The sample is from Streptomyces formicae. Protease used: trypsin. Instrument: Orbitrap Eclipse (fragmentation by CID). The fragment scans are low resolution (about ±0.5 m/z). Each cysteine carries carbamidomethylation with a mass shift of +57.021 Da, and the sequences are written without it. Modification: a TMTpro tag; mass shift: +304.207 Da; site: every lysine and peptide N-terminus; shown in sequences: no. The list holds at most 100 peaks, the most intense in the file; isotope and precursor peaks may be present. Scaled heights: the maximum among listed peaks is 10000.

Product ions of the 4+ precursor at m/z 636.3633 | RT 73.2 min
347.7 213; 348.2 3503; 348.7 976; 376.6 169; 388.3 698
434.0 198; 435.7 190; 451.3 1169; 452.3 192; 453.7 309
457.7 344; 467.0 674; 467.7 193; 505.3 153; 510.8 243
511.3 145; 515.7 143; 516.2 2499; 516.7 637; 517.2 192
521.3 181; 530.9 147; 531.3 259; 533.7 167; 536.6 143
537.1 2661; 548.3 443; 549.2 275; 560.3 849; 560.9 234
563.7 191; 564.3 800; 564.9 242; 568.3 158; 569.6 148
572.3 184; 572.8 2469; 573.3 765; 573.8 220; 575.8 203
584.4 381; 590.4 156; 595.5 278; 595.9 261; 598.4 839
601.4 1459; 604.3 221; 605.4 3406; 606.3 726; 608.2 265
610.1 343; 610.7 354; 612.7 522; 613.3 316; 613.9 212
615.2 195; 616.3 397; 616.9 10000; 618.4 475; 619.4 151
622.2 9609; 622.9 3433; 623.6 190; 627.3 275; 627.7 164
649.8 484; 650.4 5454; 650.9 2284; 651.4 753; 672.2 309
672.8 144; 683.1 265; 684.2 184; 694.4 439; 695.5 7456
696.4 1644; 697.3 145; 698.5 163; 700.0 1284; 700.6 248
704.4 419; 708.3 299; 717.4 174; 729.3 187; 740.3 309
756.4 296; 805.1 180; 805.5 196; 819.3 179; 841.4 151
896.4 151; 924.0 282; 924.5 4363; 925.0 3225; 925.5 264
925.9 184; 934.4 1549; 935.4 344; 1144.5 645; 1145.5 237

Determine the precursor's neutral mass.
2541.424 Da = 4 × (m/z − 1.00728).

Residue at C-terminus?
Lysine, K.

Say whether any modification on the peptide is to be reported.
No, none.

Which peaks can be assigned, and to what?
y1 = 451.3, y2 = 598.4, y3 = 695.5, y3^2+ = 348.2, y7^2+ = 700.0, y9^3+ = 537.1, b4 = 704.4, b6 = 934.4, b7^2+ = 516.2, b8 = 1144.5, b8^2+ = 572.8, b9^2+ = 622.2, b10^2+ = 650.9, b12^2+ = 924.5, y1 13C = 452.3, y3 13C = 696.4, b6 13C = 935.4, b8 13C = 1145.5

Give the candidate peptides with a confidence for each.
#1 VGENDDPLVGDKPFK: confident, 99%

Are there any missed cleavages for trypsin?
It has none.

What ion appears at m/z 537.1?
m/z 537.1 is assigned as y9^3+, that is, the last 9 residues (PLVGDKPFK), charge 3+.

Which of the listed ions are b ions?
b4, b6, b7, b8, b9, b10 and b12.

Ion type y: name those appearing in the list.
y1, y2, y3, y7 and y9.